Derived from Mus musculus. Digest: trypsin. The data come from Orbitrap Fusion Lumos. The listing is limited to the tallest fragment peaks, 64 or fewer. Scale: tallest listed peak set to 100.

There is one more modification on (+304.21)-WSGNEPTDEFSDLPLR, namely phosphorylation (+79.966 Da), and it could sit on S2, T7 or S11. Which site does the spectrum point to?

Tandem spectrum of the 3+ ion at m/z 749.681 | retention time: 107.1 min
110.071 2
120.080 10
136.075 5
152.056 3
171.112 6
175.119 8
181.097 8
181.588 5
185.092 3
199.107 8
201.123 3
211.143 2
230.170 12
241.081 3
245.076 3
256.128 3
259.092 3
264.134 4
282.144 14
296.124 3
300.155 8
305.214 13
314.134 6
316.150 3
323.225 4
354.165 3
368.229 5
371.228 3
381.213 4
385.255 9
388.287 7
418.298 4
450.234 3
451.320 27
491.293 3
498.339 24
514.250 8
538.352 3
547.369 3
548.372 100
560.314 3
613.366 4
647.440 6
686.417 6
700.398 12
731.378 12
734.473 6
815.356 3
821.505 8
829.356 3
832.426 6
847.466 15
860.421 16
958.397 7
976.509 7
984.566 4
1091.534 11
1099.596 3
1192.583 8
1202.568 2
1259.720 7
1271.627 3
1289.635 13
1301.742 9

Fits S2, not T7: b(5) at 958.397, y(10) at 1192.583 and y(11) at 1289.635. The observation of y(6) at 700.398, y(7) at 847.466 and y(11) at 1289.635 is consistent with S2 and inconsistent with S11. The site of modification is S2; the peptide is (+304.21)-WS(+79.97)GNEPTDEFSDLPLR.

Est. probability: 99%
Annotated peaks: y(1) (175.119), y(3) (385.255), y(4) (498.339), y(5) (613.366), y(6) (700.398), y(7) (847.466), y(8) (976.509), y(9) (1091.534), y(10) (1192.583), y(11) (1289.635), b(1) (491.293), b(4) (829.356), b(5) (958.397), y(3)-NH3 (368.229), y(11)-H2O (1271.627), b(2)-H3PO4 (560.314), b(4)-H3PO4 (731.378), b(5)-H3PO4 (860.421), int PTD-H2O (296.124), int PTD (314.134), int SDL (316.150), imm. F (120.080), whole tag (305.214)